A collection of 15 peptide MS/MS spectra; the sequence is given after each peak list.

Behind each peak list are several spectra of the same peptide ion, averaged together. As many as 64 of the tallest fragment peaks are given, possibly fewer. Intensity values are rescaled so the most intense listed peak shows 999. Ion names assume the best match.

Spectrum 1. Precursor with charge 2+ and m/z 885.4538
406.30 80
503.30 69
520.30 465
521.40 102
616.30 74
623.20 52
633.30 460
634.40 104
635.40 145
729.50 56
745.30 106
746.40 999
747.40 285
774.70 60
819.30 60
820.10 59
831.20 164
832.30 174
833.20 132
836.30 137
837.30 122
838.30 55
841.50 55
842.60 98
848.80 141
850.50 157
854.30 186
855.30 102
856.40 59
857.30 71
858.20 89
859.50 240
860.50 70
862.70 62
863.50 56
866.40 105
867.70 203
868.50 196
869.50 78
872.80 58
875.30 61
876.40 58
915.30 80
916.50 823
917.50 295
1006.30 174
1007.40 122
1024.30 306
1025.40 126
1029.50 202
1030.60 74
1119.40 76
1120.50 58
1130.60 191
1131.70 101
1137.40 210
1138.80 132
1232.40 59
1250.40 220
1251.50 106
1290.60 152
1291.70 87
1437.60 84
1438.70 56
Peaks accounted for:
ion	m/z
y(7)	746.40
y(9)	916.50
y(5)	520.30
y(6)	633.30
b(9)	1024.30
y(9)+i	917.50
y(7)+i	747.40
y(8)	859.50
b(10)	1137.40
y(10)	1029.50
y(11)	1130.60
b(7)	854.30
y(12)	1290.60
b(7)-H2O	836.30
b(9)+i	1025.40
y(6)+i	634.40
b(7)+i	855.30
y(5)+i	521.40
y(11)+i	1131.70
y(12)+i	1291.70
y(13)	1437.60
b(10)-H2O	1119.40
y(6)-NH3	616.30
y(10)+i	1030.60
y(8)+i	860.50
y(5)-NH3	503.30
y(13)+i	1438.70
y(8)-H2O	841.50
b(5)-NH3	623.20
First choice: FGQFC[+57.0215]TLGILINSGSR
ID confidence: 0.99
Theoretical neutral mass: 1768.8930 Da
Cleavages seen: 9 of 15

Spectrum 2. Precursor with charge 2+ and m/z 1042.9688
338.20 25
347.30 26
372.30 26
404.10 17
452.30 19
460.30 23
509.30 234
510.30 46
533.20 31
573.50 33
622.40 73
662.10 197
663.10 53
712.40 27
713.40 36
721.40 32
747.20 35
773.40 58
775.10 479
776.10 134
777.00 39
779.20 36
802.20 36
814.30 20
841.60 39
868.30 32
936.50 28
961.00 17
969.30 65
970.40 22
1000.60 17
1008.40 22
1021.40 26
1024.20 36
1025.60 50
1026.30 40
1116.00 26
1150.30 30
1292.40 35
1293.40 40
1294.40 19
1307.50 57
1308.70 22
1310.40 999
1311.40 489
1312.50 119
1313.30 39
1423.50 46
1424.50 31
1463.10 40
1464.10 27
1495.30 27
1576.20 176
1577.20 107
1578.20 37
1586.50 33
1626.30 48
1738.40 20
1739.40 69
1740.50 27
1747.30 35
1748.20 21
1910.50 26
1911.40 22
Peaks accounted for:
ion	m/z
y(11)	1310.40
y(11)+i	1311.40
b(6)	775.10
y(4)	509.30
b(5)	662.10
b(13)	1576.20
b(6)+i	776.10
b(13)+i	1577.20
y(5)	622.40
b(5)+i	663.10
y(4)+i	510.30
y(12)	1423.50
y(11)-NH3	1293.40
y(11)-H2O	1292.40
a(6)	747.20
y(6)	721.40
y(7)	868.30
b(4)	533.20
y(12)+i	1424.50
y(12)²⁺	712.40
b(16)	1910.50
y(2)	338.20
b(16)+i	1911.40
y(11)-NH3+i	1294.40
b(3)	404.10
First choice: C[+39.9949]FIEEIPDETM[+15.9949]VIGNYR
ID confidence: 0.99
Theoretical neutral mass: 2083.9231 Da
Cleavages seen: 10 of 16

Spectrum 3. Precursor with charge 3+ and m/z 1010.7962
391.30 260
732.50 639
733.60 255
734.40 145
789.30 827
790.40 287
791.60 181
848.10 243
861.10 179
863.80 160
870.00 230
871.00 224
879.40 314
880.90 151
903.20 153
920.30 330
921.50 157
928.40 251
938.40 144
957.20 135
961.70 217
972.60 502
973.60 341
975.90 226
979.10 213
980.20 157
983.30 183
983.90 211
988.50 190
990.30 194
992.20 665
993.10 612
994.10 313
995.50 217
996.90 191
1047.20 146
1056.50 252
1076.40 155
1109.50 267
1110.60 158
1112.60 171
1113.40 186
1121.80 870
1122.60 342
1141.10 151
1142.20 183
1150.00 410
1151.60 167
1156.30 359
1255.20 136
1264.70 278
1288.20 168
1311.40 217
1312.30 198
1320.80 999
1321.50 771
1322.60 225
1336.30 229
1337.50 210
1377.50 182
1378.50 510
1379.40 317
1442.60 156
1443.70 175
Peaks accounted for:
ion	m/z
b(23)²⁺	1320.80
b(19)²⁺	1121.80
y(7)	789.30
b(17)²⁺	992.20
y(6)	732.50
b(24)²⁺	1378.50
y(25)³⁺	972.60
b(20)²⁺	1150.00
y(8)	920.30
y(7)+i	790.40
b(10)	1109.50
y(3)	391.30
y(6)+i	733.60
b(16)²⁺	928.40
b(15)²⁺	848.10
y(16)²⁺	961.70
b(19)-H2O²⁺	1112.60
y(22)-H2O²⁺	1288.20
b(10)+i	1110.60
b(25)²⁺	1442.60
b(20)-H2O²⁺	1141.10
b(22)-H2O²⁺	1255.20
First choice: DPKPDSQDLLDLEDIC[+57.0215]QQMGPMIDEK
ID confidence: 0.99
Theoretical neutral mass: 3029.3668 Da
Cleavages seen: 11 of 25

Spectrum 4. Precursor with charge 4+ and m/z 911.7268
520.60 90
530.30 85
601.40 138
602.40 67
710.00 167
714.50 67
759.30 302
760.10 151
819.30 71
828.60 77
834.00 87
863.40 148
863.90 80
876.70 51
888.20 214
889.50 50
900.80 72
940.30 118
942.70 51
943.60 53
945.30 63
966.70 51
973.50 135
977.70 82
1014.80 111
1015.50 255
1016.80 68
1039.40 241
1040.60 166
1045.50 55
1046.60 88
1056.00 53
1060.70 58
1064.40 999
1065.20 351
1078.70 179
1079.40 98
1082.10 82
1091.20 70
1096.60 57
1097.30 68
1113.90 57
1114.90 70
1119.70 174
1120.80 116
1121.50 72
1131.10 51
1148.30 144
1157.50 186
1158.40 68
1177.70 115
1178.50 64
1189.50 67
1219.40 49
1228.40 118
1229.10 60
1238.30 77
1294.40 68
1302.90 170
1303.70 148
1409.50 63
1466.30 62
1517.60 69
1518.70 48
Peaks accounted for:
ion	m/z
y(19)²⁺ or b(23)²⁺	1064.40
y(13)²⁺ or b(17)²⁺	759.30
y(9)	1039.40
b(25)²⁺	1157.50
y(9)+i	1040.60
y(5)	601.40
y(22)²⁺	1228.40
y(21)²⁺	1177.70
y(9)²⁺	520.60
y(4)	530.30
b(17)	1517.60
y(6)	714.50
y(5)+i	602.40
b(14)	1189.50
b(29)²⁺	1409.50
b(17)+i	1518.70
First choice: GAGAVGLGGDYDGVTNLPVGLEDVSKYPDLIAELLR
ID confidence: 0.90
Theoretical neutral mass: 3642.8781 Da
Cleavages seen: 9 of 35

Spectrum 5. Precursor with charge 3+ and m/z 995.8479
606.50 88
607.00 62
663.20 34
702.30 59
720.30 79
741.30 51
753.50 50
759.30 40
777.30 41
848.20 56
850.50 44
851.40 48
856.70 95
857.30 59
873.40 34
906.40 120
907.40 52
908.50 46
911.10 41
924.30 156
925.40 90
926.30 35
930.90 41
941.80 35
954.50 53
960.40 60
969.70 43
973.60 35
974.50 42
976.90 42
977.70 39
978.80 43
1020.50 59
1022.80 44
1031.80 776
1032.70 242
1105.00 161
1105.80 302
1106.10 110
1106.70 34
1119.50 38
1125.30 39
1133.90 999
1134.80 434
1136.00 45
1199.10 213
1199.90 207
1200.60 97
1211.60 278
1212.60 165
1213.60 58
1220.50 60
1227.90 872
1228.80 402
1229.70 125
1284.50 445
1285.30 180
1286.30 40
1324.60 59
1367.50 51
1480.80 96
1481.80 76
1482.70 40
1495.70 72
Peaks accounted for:
ion	m/z
y(21)²⁺	1133.90
y(23)²⁺	1227.90
y(19)²⁺	1031.80
y(24)²⁺	1284.50
y(10)	1211.60
y(22)²⁺	1199.10
y(10)+i	1212.60
y(20)²⁺	1105.00
b(9)	924.30
b(9)-H2O	906.40
y(13)	1480.80
y(24)³⁺	856.70
b(9)+i	925.40
y(10)²⁺	606.50
b(7)	720.30
y(13)+i	1481.80
b(12)	1220.50
b(7)-H2O	702.30
y(15)²⁺	848.20
b(9)-H2O+i	907.40
y(7)-NH3	851.40
b(8)	777.30
b(8)-H2O	759.30
First choice: FDGVLGMGFPAQAVDGVIPVFDHILSQR
ID confidence: 0.90
Theoretical neutral mass: 2984.5218 Da
Cleavages seen: 10 of 27

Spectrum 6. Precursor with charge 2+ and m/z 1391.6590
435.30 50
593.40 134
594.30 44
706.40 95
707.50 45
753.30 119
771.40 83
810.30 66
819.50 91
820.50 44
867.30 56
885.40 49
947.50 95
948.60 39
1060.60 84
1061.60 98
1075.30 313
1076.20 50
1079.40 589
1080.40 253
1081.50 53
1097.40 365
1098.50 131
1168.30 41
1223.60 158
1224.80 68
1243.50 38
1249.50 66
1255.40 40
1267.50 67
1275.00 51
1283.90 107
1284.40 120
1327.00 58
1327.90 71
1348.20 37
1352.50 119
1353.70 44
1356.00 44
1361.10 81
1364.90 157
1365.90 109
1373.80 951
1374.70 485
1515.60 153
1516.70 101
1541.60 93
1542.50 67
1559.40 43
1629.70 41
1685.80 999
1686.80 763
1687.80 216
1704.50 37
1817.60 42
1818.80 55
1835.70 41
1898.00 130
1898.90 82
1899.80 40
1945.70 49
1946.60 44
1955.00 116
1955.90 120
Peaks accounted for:
ion	m/z
y(14)	1685.80
y(14)+i	1686.80
b(11)-H2O	1079.40
b(11)	1097.40
y(19)²⁺	1075.30
b(11)-H2O+i	1080.40
y(10)	1223.60
y(12)	1515.60
y(5)	593.40
b(11)+i	1098.50
y(16)	1898.00
y(17)+i	1955.90
y(11)	1352.50
b(7)-H2O	753.30
y(17)	1955.00
y(23)²⁺	1283.90
y(12)+i	1516.70
y(6)	706.40
y(8)	947.50
b(15)-H2O	1541.60
y(7)	819.50
y(9)	1060.60
b(7)	771.40
y(16)+i	1898.90
b(15)-H2O+i	1542.50
b(13)	1267.50
b(13)-H2O	1249.50
b(8)-H2O	810.30
y(24)²⁺	1327.00
b(9)-H2O	867.30
y(3)	435.30
b(18)-H2O	1945.70
b(9)	885.40
y(6)+i	707.50
y(7)+i	820.50
y(11)+i	1353.70
y(5)+i	594.30
b(18)-H2O+i	1946.60
b(17)-H2O	1817.60
y(20)²⁺	1168.30
b(17)	1835.70
y(22)²⁺	1255.40
y(8)+i	948.60
b(16)-H2O	1704.50
First choice: ESGSSWHGGPDGLYEYLQLLGTPYR
ID confidence: 0.99
Theoretical neutral mass: 2781.3035 Da
Cleavages seen: 18 of 24

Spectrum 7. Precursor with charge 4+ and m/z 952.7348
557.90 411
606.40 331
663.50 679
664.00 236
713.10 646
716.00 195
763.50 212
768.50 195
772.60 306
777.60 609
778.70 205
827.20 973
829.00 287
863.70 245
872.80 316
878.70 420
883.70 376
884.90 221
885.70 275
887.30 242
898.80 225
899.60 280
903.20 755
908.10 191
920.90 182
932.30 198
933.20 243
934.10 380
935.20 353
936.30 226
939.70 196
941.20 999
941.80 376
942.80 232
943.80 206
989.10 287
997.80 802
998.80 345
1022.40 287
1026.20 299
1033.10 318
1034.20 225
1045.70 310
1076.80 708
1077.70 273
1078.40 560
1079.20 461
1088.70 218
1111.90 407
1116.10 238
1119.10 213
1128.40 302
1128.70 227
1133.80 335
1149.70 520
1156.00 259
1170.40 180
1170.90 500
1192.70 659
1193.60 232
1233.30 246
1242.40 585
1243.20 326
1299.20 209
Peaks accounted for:
ion	m/z
y(17)²⁺	941.20
y(18)²⁺	997.80
y(20)²⁺	1076.80
y(12)²⁺	663.50
b(22)²⁺	1192.70
b(23)²⁺	1242.40
y(30)³⁺ or b(20)²⁺	1078.40
b(31)³⁺	1111.90
y(19)²⁺	1033.10
b(14)²⁺	772.60
b(21)²⁺	1128.40
b(19)²⁺	1022.40
b(15)²⁺	829.00
b(23)-H2O²⁺	1233.30
y(31)³⁺	1116.10
b(21)-H2O²⁺	1119.10
b(24)²⁺	1299.20
b(13)²⁺	716.00
b(17)²⁺	908.10
y(32)³⁺	1170.40
First choice: EGLYITEEIHSTGLLSALDLVEVNPHLATSEEEAK
ID confidence: 0.99
Theoretical neutral mass: 3806.9102 Da
Cleavages seen: 14 of 34

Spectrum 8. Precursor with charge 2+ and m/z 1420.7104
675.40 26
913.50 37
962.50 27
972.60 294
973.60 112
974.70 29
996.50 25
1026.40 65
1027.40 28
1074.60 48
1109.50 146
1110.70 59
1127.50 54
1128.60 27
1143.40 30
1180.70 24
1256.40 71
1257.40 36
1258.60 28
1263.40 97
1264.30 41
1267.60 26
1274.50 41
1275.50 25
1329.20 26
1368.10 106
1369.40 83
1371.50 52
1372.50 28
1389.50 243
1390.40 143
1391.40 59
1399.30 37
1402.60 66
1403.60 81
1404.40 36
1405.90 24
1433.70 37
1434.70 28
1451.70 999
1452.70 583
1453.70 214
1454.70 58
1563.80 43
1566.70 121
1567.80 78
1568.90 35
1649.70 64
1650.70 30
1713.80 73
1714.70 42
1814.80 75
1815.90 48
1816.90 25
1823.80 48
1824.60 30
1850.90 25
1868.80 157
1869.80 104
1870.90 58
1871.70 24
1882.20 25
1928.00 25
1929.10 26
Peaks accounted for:
ion	m/z
y(15)	1451.70
y(15)+i	1452.70
y(10)	972.60
b(12)	1389.50
b(17)	1868.80
y(11) or b(10)-H2O	1109.50
b(12)+i	1390.40
y(16)	1566.70
y(10)+i	973.60
b(17)+i	1869.80
y(24)²⁺	1263.40
y(16)+i	1567.80
y(18)	1814.80
b(9)	1026.40
b(10)	1127.50
b(12)-H2O	1371.50
y(18)+i	1815.90
b(11)	1274.50
y(15)-H2O	1433.70
b(8)	913.50
b(12)-H2O+i	1372.50
b(9)+i	1027.40
b(10)+i	1128.60
y(19)+i	1929.10
y(13)	1267.60
y(7)	675.40
y(19)	1928.00
b(17)-H2O	1850.90
b(11)+i	1275.50
y(12)	1180.70
First choice: ALMPELEELTFDPSSAHPSLVVSASGR
ID confidence: 0.90
Theoretical neutral mass: 2839.4062 Da
Cleavages seen: 10 of 26

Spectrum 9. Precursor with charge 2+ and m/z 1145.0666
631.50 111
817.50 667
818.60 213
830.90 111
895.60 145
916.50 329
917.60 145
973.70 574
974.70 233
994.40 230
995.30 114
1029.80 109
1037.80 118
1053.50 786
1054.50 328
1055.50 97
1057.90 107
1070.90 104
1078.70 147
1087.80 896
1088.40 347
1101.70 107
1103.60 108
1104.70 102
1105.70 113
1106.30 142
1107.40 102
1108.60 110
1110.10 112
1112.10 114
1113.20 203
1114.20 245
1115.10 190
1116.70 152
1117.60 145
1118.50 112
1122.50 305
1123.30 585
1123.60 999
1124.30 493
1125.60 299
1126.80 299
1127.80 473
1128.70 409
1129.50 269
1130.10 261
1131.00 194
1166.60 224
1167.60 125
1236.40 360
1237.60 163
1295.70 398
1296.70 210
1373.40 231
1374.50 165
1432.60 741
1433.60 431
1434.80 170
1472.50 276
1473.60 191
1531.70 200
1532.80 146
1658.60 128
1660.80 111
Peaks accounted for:
ion	m/z
b(10)	1123.60
y(19)²⁺	1087.80
y(9)	1053.50
y(12)	1432.60
y(7)	817.50
y(17)²⁺	973.70
y(12)+i	1433.60
y(11)	1295.70
b(11)	1236.40
y(8)	916.50
y(9)+i	1054.50
b(13)	1472.50
b(12)	1373.40
b(9)	994.40
y(10)	1166.60
y(7)+i	818.60
y(11)+i	1296.70
y(13)	1531.70
b(13)+i	1473.60
b(12)+i	1374.50
b(11)+i	1237.60
y(13)+i	1532.80
y(15)²⁺	895.60
y(8)+i	917.60
b(14)	1658.60
y(10)+i	1167.60
b(9)+i	995.30
y(6)	631.50
y(14)²⁺	830.90
y(14)	1660.80
First choice: DVEGVEEVHELHVWQLAGSR
ID confidence: 0.99
Theoretical neutral mass: 2288.1186 Da
Cleavages seen: 12 of 19

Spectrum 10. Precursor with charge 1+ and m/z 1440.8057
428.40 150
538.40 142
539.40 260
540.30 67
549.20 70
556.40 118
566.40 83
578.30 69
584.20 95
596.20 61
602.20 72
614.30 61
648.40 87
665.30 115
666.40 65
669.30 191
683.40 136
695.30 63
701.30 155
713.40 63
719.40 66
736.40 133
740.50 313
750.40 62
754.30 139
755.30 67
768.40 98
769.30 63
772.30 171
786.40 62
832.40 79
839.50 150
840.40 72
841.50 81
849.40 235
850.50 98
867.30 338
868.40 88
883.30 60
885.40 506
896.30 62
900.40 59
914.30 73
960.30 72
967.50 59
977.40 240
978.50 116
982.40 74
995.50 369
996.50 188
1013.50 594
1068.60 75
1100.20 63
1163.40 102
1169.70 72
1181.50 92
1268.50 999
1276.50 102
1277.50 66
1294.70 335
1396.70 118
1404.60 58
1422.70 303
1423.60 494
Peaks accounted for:
ion	m/z
y(12)	1268.50
b(10)	1013.50
b(9)	885.40
b(10)-H2O	995.50
b(9)-H2O	867.30
b(13)	1294.70
y(7)	740.50
precursor-H2O	1422.70
y(6)	669.30
b(10)-H2O+i	996.50
b(8)	772.30
b(7)	701.30
y(4)	428.40
y(8)	839.50
y(5)-H2O	538.40
b(8)-H2O	754.30
b(7)-H2O	683.40
y(5)	556.40
b(12)-H2O	1163.40
b(13)-H2O	1276.50
b(12)	1181.50
b(9)-H2O+i	868.40
y(10)	1068.60
y(8)+i	840.40
y(11)	1169.70
b(8)-H2O+i	755.30
b(13)-H2O+i	1277.50
First choice: GDVTTQVALQPALK
ID confidence: 0.99
Theoretical neutral mass: 1439.7984 Da
Cleavages seen: 10 of 13

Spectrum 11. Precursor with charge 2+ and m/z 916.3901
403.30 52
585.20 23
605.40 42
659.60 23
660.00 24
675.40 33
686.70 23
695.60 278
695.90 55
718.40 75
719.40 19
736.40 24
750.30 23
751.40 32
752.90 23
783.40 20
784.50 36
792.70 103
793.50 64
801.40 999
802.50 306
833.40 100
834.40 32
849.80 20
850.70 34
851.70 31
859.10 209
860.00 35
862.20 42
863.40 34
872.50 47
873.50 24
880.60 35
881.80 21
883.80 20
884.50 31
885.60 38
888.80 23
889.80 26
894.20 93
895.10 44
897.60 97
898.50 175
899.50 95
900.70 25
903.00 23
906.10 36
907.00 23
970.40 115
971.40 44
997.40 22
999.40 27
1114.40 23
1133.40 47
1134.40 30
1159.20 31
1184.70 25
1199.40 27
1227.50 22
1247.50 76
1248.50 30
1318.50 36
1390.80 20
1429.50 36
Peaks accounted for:
ion	m/z
y(14)²⁺	801.40
y(12)²⁺	695.60
y(15)²⁺	859.10
y(8)	970.40
y(7)	833.40
y(10)	1247.50
y(6)	718.40
y(3)	403.30
y(9)	1133.40
y(5)	605.40
b(8)	862.20
y(11)	1318.50
b(13)	1429.50
y(9)+i	1134.40
y(10)+i	1248.50
b(9)	999.40
b(10)	1114.40
b(6)	585.20
b(11)	1227.50
y(6)+i	719.40
First choice: DDPDAANYHDISDVER
ID confidence: 0.99
Theoretical neutral mass: 1830.7656 Da
Cleavages seen: 11 of 15

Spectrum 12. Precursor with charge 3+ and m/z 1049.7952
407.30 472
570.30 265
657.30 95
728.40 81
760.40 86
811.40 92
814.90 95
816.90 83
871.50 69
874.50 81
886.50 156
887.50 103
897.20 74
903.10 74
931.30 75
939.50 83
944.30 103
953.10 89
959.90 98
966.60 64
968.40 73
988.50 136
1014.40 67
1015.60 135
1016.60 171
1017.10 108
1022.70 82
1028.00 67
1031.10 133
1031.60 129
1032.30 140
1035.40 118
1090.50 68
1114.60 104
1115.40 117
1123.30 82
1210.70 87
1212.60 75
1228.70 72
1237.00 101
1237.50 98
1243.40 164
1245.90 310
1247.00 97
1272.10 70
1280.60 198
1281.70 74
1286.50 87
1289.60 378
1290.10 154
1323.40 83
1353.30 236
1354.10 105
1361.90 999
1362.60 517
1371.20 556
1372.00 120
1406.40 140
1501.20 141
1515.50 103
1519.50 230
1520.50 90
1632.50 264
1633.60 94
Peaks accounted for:
ion	m/z
b(26)-H2O²⁺	1361.90
b(26)²⁺	1371.20
y(3)	407.30
b(25)²⁺	1289.60
b(24)²⁺	1245.90
y(4)	570.30
b(15)	1632.50
b(14)	1519.50
b(25)-H2O²⁺	1280.60
b(12)	1243.40
b(28)²⁺	1501.20
b(13)	1406.40
b(19)²⁺	988.50
b(11)	1115.40
y(18)²⁺	1017.10
y(14)	1515.50
y(8)	944.30
b(24)-H2O²⁺	1237.00
b(18)²⁺	959.90
y(15)²⁺	814.90
y(5)	657.30
b(15)+i	1633.60
b(14)+i	1520.50
y(17)²⁺	953.10
y(12)	1286.50
b(23)²⁺	1210.70
b(14)²⁺	760.40
b(15)²⁺	816.90
y(6)	728.40
b(16)²⁺	874.50
b(17)²⁺	931.30
y(11)-NH3	1212.60
b(9)	897.20
b(10)	968.40
y(16)²⁺	871.50
y(19)²⁺	1090.50
First choice: GC[+57.0215]GGGFMTEAFQYIIDNGGIDSEASYPYK
ID confidence: 0.90
Theoretical neutral mass: 3146.3638 Da
Cleavages seen: 17 of 28

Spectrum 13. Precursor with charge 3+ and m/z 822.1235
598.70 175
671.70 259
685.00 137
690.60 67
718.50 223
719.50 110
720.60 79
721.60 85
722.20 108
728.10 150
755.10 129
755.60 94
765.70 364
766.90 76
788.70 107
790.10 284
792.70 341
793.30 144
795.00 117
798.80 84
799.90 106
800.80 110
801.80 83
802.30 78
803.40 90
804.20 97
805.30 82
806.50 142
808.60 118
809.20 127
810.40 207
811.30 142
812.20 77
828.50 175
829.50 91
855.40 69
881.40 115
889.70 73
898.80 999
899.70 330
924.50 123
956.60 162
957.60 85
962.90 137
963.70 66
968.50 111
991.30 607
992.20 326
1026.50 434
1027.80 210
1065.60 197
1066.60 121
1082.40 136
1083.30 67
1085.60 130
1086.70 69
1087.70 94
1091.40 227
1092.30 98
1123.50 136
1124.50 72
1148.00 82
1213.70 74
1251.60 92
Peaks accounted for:
ion	m/z
y(15)²⁺	898.80
y(17)²⁺	991.30
y(18)²⁺	1026.50
y(20)³⁺	765.70
y(13)²⁺	792.70
y(11)²⁺	671.70
y(19)²⁺	1091.40
y(7)	828.50
y(8)	956.60
y(16)²⁺	962.90
b(11)	1123.50
y(9)	1085.60
b(14)²⁺	755.10
b(9)	881.40
b(12)	1251.60
y(7)+i	829.50
y(8)+i	957.60
y(20)²⁺	1148.00
y(10)	1213.70
y(15)-H2O²⁺	889.70
b(11)+i	1124.50
y(9)+i	1086.70
b(13)²⁺	690.60
First choice: GLLEAGKPDLEKQEKPVAWLSR
ID confidence: 0.99
Theoretical neutral mass: 2463.3486 Da
Cleavages seen: 12 of 21

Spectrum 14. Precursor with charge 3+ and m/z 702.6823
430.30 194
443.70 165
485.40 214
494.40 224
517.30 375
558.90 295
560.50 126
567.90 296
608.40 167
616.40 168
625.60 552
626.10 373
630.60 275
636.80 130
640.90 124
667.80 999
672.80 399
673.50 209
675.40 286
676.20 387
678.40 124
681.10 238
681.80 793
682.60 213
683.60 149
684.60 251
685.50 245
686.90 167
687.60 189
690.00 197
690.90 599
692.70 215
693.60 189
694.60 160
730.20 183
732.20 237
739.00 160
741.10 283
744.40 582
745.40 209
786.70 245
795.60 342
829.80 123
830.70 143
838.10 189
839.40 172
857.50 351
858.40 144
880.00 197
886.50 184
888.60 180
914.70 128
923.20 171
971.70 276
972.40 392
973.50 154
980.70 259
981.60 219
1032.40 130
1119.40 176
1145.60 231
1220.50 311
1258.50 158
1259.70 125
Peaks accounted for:
ion	m/z
b(11)²⁺	667.80
y(11)²⁺	681.80
b(6)	744.40
y(5)	625.60
y(8)	972.40
b(9)²⁺	567.90
b(8)²⁺	494.40
b(8)-H2O²⁺ or b(4)-NH3	485.40
b(6)+i	745.40
y(9)	1119.40
y(8)+i	973.50
y(9)²⁺	560.50
First choice: FLQLELNEM[+15.9949]EAFVNQHK
ID confidence: 0.90
Theoretical neutral mass: 2105.0252 Da
Cleavages seen: 5 of 16

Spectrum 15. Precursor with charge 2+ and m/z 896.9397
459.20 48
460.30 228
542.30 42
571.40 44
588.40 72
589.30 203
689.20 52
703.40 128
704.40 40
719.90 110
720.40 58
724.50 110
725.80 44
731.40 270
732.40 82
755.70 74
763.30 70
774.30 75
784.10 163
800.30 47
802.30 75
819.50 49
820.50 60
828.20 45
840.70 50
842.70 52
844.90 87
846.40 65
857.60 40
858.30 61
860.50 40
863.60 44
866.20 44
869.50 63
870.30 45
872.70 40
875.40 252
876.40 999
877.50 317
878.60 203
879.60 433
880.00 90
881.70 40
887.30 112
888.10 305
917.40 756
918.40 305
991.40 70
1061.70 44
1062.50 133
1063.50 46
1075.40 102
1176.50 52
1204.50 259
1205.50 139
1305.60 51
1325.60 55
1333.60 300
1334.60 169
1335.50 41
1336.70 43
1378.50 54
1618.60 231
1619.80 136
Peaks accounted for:
ion	m/z
b(8)	876.40
y(8)	917.40
b(8)+i	877.50
precursor-H2O²⁺	888.10
y(8)+i	918.40
b(12)	1333.60
y(7)	731.40
y(11)	1204.50
y(4)	460.30
b(5)	589.30
b(12)+i	1334.60
y(11)+i	1205.50
b(9)	1062.50
y(7)+i	732.40
b(7)	763.30
b(8)-H2O	858.30
a(12)	1305.60
y(8)²⁺	459.20
b(9)+i	1063.50
b(5)-H2O	571.40
First choice: ETLMNACIWITGQGQK
ID confidence: 0.90
Theoretical neutral mass: 1791.8648 Da
Cleavages seen: 5 of 15

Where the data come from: Organism of origin: Rattus norvegicus. The fragmentation method was CID. Fragments were measured at unit resolution, so match them within 0.5 m/z.